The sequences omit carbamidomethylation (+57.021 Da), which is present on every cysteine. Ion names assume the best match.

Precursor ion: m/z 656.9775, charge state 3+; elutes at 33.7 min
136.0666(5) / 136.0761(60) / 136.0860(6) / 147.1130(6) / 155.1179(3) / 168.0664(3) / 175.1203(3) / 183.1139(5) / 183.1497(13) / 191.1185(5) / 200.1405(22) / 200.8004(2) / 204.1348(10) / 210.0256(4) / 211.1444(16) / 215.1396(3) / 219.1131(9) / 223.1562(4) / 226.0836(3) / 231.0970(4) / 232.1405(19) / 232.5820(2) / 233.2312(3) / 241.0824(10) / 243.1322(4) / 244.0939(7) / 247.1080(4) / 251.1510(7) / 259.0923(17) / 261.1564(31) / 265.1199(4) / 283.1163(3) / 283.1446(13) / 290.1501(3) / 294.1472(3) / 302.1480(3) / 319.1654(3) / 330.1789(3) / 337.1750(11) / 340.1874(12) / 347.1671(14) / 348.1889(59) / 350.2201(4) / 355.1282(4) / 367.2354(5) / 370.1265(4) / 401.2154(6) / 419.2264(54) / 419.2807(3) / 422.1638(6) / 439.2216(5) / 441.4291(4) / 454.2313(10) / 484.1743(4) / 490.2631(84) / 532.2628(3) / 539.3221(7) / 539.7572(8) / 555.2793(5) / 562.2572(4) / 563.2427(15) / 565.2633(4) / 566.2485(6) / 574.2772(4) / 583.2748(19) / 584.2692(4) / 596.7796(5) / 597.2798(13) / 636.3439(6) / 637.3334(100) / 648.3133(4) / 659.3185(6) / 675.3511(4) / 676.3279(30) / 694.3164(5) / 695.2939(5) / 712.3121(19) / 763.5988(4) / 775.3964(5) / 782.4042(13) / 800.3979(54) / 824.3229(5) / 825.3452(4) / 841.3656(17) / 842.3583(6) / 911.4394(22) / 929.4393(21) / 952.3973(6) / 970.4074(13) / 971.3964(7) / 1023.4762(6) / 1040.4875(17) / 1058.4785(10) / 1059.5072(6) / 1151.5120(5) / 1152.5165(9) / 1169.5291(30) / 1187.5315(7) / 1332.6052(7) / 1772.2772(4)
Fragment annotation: Y immonium at 136.08; y1 at 147.11; b2-NH3 at 183.11; internal PL-CO at 183.15; internal FA-CO at 191.12; b2 at 200.14; y2 at 204.13; internal PL at 211.14; internal LE-CO at 215.14; internal FA at 219.11; internal EN-H2O at 226.08; internal EE-CO at 231.10; internal EE-H2O at 241.08; internal LE at 243.13; internal EN at 244.09; internal EE at 259.09; y3 at 261.16; internal FAA at 290.15; y7++ at 319.17; y4-H2O at 330.18; internal PLE at 340.19; y4 at 348.19; y5-H2O at 401.22; y5 at 419.23; internal PLEN at 454.23; y6 at 490.26; b5 at 539.32; internal PLENE at 583.27; b6-NH3 at 636.34; y7 at 637.33; internal PLENEE at 712.31; b7 at 782.40; y8 at 800.40; b8 at 911.44; y9 at 929.44; b9-NH3 at 1023.48; b9 at 1040.49; y10 at 1058.48; b10-H2O at 1151.51; b10-NH3 at 1152.52; b10 at 1169.53; y11 at 1187.53; b11 at 1332.61
Shortlist:
* AKPLENEEEEYFAASGGK 0.99
Monoisotopic mass: 1967.9113 Da
Share of listed intensity explained: 69%
Source protein: Hyaluronan/mRNA-binding protein domain-containing protein (FUG_LOCUS103866, A0A4E9E6Y0)
Protein positions: 215-232
Organism: Gibberella zeae
Precursor neutral mass: 1967.911 Da
Cleavage: one end was not made by the enzyme

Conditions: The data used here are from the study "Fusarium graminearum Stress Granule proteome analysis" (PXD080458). Origin (species): Fusarium graminearum. The sample: extract: stress granule-enriched fraction. Peptides were produced with trypsin as the protease. MS used: Q Exactive.